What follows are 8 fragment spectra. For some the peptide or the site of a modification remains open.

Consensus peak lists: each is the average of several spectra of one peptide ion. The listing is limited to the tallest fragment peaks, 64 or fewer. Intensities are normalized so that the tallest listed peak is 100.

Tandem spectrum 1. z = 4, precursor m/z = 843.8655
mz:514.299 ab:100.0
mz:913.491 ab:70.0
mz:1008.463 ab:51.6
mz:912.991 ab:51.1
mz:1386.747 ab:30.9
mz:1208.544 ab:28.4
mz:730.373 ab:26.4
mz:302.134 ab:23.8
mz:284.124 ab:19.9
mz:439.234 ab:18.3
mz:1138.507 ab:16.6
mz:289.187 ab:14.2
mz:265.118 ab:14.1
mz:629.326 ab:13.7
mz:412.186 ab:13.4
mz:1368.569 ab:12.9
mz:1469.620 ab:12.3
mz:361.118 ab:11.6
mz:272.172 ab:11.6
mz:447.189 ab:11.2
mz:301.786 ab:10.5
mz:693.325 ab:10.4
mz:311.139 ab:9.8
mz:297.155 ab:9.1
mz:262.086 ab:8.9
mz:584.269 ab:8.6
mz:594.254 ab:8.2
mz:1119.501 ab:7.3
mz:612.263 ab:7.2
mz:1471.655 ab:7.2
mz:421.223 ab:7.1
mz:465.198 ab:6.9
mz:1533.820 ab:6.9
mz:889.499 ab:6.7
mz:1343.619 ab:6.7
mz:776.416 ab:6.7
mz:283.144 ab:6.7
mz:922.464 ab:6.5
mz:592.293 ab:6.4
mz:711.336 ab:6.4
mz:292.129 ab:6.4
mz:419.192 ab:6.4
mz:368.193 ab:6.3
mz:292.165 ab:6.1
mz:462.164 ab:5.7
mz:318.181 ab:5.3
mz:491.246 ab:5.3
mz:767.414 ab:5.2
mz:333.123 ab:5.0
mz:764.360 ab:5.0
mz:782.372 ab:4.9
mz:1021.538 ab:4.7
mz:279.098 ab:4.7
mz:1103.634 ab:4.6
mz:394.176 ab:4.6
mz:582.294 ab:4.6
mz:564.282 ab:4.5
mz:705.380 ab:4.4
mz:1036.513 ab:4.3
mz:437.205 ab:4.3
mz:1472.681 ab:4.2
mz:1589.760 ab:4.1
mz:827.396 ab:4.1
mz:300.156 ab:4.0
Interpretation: YFVALDDTGHVINSGY[Phospho]QTCAEYDTDPQAAK
Reliability: 35%
Lower-ranked matches: YFVALDDTGHVINSGYQT[Phospho]CAEYDTDPQAAK, probability 30%; YFVALDDT[Phospho]GHVINSGYQTCAEYDTDPQAAK, probability 15%; YFVALDDTGHVINS[Phospho]GYQTCAEYDTDPQAAK, probability 10%
Positional isomers that this scan does not fully resolve.
What each peak is under the best match: 283.144 a2+, 289.187 y3+, 297.155 internal PQA, 300.156 internal ALD, 311.139 b2+, 318.181 internal FVA, 333.123 internal QTC, 368.193 internal PQAA, 412.186 internal DPQA, 514.299 y5+, 629.326 y6+, 730.373 y7+, 827.396 y8-H2O+, 1008.463 y9+, 1119.501 b10+, 1208.544 y11+, 1589.760 b15+

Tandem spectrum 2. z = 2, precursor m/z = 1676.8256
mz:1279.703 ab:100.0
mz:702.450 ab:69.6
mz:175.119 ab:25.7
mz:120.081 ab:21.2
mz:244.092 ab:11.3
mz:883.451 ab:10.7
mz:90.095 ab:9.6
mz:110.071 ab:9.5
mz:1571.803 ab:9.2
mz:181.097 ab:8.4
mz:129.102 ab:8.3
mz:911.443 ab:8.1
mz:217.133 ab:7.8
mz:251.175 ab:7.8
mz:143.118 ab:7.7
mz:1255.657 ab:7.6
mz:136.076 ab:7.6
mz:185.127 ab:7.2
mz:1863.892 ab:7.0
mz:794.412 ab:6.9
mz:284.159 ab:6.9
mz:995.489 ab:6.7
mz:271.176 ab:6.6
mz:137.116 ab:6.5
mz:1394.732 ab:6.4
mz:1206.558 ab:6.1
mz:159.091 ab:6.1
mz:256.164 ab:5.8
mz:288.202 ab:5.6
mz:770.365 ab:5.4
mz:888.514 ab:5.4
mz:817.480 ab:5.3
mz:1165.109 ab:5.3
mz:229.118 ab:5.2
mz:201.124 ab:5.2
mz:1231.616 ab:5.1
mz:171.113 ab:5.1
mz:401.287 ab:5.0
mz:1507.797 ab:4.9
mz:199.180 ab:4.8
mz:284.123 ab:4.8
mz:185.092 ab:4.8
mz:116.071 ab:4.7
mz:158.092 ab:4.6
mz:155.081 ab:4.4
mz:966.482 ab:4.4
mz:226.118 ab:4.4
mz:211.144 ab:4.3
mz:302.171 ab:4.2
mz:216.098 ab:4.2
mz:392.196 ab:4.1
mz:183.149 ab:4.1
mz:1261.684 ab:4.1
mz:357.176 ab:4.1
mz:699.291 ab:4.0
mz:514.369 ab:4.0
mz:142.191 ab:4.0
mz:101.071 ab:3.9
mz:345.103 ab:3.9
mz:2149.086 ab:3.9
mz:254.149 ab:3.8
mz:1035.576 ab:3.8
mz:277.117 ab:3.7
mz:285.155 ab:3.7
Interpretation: GINES[GG]DMVLMPDASTAVIDPFFADSTLIIR
Reliability: 90%
Modifications: a diglycine remnant of ubiquitin on S5; Chemical formula: C147H234N36O49S2
What each peak is: 120.081 imm F, 143.118 a2+, 158.092 y1-NH3+, 171.113 b2+, 175.119 y1+, 201.124 internal ID-CO, 216.098 internal NE-CO, 229.118 internal ID, 244.092 internal NE, 271.176 y2-NH3+, 284.123 internal PDA, 284.159 internal STL-H2O, 285.155 b3+, 288.202 y2+, 302.171 internal STL, 357.176 internal INE, 392.196 internal PFF, 401.287 y3+, 514.369 y4+, 702.450 y6+, 817.480 y7+, 888.514 y8+, 1035.576 y9+, 1261.684 y11-H2O+, 1279.703 y11+, 1394.732 y12+

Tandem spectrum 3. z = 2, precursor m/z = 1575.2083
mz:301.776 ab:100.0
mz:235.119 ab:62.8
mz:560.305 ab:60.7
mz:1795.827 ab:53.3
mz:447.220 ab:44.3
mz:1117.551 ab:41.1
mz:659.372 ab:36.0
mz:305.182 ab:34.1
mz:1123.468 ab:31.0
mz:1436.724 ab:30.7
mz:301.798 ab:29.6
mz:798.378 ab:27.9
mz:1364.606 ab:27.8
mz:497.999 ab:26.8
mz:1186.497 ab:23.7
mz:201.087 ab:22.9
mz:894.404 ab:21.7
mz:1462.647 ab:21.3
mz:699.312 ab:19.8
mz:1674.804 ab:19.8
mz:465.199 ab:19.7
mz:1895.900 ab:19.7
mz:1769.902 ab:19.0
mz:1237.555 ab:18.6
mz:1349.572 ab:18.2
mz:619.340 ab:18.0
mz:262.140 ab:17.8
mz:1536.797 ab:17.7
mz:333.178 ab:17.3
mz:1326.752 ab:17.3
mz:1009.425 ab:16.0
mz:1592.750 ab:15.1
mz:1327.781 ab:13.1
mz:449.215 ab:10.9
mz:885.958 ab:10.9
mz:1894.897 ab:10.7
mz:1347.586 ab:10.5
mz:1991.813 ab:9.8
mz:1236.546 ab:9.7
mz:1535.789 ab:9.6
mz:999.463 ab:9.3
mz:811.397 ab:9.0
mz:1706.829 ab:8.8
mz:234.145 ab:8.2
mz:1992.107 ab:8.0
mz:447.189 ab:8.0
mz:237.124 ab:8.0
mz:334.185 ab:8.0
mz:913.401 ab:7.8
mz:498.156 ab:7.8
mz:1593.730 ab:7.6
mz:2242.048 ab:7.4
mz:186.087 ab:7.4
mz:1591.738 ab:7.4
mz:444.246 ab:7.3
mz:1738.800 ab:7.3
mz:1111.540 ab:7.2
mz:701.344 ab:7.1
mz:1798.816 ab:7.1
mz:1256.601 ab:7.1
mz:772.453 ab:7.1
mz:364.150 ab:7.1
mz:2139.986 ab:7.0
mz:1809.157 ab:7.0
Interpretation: TASLAQEGAT[Phospho]SSAVGFNIQLNDC[Carbamidomethyl]DTNVASK
Reliability: 45%
Lower-ranked matches: TASLAQEGATS[Phospho]SAVGFNIQLNDC[Carbamidomethyl]DTNVASK, probability 25%; TASLAQEGATSS[Phospho]AVGFNIQLNDC[Carbamidomethyl]DTNVASK, probability 15%; T[Phospho]ASLAQEGATSSAVGFNIQLNDC[Carbamidomethyl]DTNVASK, probability 10%
Positional isomers that this scan does not fully resolve.
What each peak is under the best match: 234.145 y2+, 305.182 y3+, 444.246 b5+, 619.340 y6+, 701.344 b7+, 811.397 b9-H2O+, 894.404 y8+, 1009.425 y9+, 1123.468 y10+, 1236.546 y11+, 1256.601 b14-H3PO4+, 1347.586 y12-NH3+, 1364.606 y12+, 1591.738 y14+, 1738.800 y15+, 1795.827 y16+, 1894.897 y17+, 1895.900 y17+ M+1, 2139.986 y20+

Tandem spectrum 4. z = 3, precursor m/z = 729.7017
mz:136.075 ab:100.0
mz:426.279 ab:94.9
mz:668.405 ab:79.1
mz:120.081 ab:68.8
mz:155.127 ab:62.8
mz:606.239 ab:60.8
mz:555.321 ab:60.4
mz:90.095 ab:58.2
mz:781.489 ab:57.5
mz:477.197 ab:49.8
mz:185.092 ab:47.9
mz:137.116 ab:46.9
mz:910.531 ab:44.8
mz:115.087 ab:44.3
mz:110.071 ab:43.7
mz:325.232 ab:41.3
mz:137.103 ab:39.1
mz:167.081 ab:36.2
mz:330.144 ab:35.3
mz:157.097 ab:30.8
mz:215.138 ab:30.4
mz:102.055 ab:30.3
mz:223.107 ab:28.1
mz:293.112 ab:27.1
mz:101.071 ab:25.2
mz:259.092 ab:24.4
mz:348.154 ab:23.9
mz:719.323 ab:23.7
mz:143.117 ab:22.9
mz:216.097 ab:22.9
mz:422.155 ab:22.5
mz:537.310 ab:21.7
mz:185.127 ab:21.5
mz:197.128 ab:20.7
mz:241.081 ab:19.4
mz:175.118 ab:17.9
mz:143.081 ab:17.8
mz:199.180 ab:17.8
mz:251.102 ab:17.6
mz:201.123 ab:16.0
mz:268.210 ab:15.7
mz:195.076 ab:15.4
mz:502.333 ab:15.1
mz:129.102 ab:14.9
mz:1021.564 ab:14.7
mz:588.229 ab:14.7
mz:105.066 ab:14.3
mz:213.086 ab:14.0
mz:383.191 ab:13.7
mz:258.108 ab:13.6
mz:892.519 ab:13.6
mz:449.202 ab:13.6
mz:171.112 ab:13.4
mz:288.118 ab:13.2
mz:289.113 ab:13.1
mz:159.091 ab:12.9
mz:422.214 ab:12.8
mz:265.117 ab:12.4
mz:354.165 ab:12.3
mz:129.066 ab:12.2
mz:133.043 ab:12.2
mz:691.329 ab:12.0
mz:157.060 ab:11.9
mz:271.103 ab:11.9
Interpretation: AAPSYEELSNSQELLETGIK[Label:13C(6)15N(2)]
Reliability: 90%
Modifications: a heavy SILAC label on K20; Chemical formula: C88[13C]6H151N21[15N]2O36
What each peak is: 101.071 imm Q, 102.055 imm E, 115.087 a2+, 136.075 imm Y, 137.116 y1-H2O+, 143.081 b2+, 155.127 y1+, 268.210 y2+, 271.103 internal SNS-H2O, 288.118 internal ETG, 289.113 internal SNS, 325.232 y3+, 330.144 internal NSQ, 348.154 internal PSY, 422.155 internal YEE, 426.279 y4+, 477.197 internal PSYE, 537.310 y5-H2O+, 555.321 y5+, 606.239 internal PSYEE, 668.405 y6+, 719.323 internal PSYEEL, 781.489 y7+, 892.519 y8-H2O+, 910.531 y8+, 1021.564 y9-NH3+

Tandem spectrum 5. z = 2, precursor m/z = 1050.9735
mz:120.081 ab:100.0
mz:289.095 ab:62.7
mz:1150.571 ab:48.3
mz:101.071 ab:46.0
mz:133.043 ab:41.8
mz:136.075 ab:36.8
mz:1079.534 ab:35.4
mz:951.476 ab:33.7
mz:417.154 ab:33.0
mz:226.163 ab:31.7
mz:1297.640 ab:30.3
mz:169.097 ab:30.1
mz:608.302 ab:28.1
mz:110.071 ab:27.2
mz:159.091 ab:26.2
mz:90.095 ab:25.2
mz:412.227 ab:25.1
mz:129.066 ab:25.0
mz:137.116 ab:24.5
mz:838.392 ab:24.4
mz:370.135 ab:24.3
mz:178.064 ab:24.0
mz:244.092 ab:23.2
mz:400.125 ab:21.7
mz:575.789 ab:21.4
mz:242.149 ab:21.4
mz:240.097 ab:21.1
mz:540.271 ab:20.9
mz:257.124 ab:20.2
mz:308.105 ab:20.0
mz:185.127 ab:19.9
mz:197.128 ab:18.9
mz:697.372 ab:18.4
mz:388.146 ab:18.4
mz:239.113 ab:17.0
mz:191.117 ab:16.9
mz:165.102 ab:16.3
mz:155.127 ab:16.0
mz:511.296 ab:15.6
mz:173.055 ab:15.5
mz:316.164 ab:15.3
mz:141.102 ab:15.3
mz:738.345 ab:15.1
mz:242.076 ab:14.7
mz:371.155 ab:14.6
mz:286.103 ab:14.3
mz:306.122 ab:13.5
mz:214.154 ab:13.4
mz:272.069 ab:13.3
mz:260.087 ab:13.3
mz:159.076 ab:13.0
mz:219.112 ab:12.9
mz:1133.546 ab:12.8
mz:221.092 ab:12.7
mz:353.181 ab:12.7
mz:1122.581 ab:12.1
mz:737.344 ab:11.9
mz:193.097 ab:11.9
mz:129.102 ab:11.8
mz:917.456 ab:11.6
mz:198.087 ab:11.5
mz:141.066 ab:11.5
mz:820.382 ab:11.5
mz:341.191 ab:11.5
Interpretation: GSDGAVGTPAF[Deamidated]TEGYWVADAK[Deamidated]
Reliability: 60%
Lower-ranked matches: another sequence or form, probability 40%
What each peak is: 120.081 imm F, 136.075 imm Y, 159.091 imm W, 242.076 b3-H2O+, 260.087 b3+, 370.135 b5-H2O+, 388.146 b5+

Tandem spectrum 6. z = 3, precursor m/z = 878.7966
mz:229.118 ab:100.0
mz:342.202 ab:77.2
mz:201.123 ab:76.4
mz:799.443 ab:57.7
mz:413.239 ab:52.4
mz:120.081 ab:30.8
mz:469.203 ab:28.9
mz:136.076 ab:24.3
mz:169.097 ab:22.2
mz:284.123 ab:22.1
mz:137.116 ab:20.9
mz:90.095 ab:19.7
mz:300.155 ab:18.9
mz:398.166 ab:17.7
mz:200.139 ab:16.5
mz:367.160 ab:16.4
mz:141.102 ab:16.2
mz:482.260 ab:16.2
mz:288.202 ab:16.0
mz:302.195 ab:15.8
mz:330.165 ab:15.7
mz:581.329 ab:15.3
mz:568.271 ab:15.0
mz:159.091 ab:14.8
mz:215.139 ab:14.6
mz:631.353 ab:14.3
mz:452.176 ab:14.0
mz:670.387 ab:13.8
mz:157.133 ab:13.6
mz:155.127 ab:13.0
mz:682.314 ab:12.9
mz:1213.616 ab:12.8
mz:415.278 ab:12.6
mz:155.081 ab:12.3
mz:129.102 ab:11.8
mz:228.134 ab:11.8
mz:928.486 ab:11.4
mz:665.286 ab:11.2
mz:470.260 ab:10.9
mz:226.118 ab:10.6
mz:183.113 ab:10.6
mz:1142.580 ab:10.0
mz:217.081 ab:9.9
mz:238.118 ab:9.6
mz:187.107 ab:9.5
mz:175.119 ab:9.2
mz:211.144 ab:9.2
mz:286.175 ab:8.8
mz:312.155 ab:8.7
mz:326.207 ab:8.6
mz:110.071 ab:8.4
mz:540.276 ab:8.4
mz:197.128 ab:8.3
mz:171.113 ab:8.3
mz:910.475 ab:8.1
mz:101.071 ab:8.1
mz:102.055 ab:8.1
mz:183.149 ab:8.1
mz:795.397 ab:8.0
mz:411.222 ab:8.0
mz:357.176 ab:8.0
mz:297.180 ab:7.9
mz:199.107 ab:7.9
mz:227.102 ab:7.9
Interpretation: DLLAITPGENAVNIADVEPASELFK[Label:13C(6)15N(2)]
Reliability: 99%
Modifications: a heavy SILAC label on K25; Chemical formula: C111[13C]6H188N26[15N]2O40
What each peak is: 102.055 imm E, 120.081 imm F, 137.116 y1-H2O+, 141.102 internal PA-CO, 155.081 internal PG, 155.127 y1+, 169.097 internal PA, 171.113 internal AV, 197.128 internal IT-H2O, 199.107 internal TP, 200.139 internal NI-CO, 201.123 a2+, 215.139 internal IT, 217.081 internal SE, 227.102 internal EP, 228.134 internal NI, 229.118 b2+, 284.123 internal PGE, 286.175 internal AIT, 300.155 internal IAD, 302.195 y2+, 312.155 internal SEL-H2O, 330.165 internal SEL, 342.202 b3+, 398.166 internal PGEN, 413.239 b4+, 415.278 y3+, 469.203 internal PGENA, 568.271 internal PGENAV, 631.353 y5+, 799.443 y7+, 928.486 y8+, 1142.580 y10+, 1213.616 y11+

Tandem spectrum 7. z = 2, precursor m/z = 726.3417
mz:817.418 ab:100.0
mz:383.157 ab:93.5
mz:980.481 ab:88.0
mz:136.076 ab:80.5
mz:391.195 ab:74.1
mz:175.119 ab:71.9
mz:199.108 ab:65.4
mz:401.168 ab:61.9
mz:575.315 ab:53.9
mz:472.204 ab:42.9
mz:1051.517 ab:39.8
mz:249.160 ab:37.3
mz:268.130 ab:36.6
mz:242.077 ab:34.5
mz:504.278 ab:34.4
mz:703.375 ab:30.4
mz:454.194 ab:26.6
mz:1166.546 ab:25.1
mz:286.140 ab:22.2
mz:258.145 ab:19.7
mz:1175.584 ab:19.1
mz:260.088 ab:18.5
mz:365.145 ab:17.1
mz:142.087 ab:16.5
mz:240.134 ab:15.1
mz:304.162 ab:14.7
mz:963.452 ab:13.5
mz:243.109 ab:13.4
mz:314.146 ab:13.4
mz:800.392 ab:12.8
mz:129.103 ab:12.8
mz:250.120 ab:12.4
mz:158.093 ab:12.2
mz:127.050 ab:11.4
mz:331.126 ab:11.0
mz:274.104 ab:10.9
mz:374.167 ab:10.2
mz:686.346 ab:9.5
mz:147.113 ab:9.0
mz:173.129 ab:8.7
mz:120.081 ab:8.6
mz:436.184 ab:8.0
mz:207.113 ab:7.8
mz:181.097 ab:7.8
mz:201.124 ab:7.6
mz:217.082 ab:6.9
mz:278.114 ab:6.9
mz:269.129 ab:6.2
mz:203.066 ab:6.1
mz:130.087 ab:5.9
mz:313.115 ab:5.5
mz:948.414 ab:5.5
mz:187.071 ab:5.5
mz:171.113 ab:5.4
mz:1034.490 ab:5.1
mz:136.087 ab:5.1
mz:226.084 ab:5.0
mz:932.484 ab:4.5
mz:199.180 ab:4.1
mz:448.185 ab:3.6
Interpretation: [Formyl]-IGSDAYNQALSER
Reliability: 99%
Modifications: formylation on the N-terminus; Chemical formula: C60H94N18O24
What each peak is: 136.076 imm Y, 142.087 b1+, 158.093 y1-NH3+, 171.113 a2+, 173.129 internal LS-CO, 175.119 y1+, 181.097 b2-H2O+, 187.071 internal DA, 199.108 b2+, 201.124 internal LS, 203.066 internal SD, 217.082 internal SE, 242.077 internal GSD-H2O, 243.109 internal NQ, 250.120 internal YN-CO, 258.145 a3+, 260.088 internal GSD, 268.130 b3-H2O+, 269.129 b3-H2O+ M+1, 274.104 internal SDA, 278.114 internal YN, 286.140 b3+, 304.162 y2+, 314.146 internal NQA, 331.126 internal GSDA, 374.167 y3-NH3+, 383.157 b4-H2O+, 391.195 y3+, 401.168 b4+, 454.194 b5-H2O+, 472.204 b5+, 504.278 y4+, 575.315 y5+, 686.346 y6-NH3+, 703.375 y6+, 800.392 y7-NH3+, 817.418 y7+, 948.414 b9+, 963.452 y8-NH3+, 980.481 y8+, 1034.490 y9-NH3+, 1051.517 y9+, 1166.546 y10+

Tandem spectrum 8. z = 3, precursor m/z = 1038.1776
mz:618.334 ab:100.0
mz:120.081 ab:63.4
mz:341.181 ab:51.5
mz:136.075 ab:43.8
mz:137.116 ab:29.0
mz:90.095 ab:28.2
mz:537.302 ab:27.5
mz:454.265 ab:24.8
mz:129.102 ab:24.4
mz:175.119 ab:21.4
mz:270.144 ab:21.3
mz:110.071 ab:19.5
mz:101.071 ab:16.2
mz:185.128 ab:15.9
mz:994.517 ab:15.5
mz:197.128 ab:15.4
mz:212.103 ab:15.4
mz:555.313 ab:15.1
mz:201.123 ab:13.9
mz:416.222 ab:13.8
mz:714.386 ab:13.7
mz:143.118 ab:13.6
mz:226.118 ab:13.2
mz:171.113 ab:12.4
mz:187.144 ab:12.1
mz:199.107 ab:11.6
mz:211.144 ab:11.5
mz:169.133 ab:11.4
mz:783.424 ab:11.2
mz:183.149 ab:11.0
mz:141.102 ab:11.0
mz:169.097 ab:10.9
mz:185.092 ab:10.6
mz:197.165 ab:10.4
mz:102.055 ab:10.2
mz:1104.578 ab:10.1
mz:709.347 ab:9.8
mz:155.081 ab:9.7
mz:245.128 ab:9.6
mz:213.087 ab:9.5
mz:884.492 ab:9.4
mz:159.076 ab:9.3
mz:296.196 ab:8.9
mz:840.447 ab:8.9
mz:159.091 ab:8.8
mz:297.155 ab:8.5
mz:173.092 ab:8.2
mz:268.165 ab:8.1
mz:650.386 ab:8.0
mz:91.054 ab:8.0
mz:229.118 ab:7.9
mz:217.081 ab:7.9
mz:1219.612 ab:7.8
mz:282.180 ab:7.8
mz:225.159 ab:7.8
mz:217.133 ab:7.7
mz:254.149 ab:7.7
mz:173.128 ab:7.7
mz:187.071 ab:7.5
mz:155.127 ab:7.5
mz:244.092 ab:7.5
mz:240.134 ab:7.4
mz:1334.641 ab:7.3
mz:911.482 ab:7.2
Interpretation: TGAALT[Carbamyl]LDGATFSSETTLNNGTNTIPFQAR
Reliability: 60%
Lower-ranked matches: another sequence or form, probability 40%
What each peak is: 101.071 imm Q, 102.055 imm E, 120.081 imm F, 159.076 b2+, 175.119 y1+, 212.103 b3-H2O+, 244.092 internal DGA, 618.334 y5+, 714.386 y6-NH3+, 1104.578 y10+

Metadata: Species: Escherichia coli. Fragmented by HCD.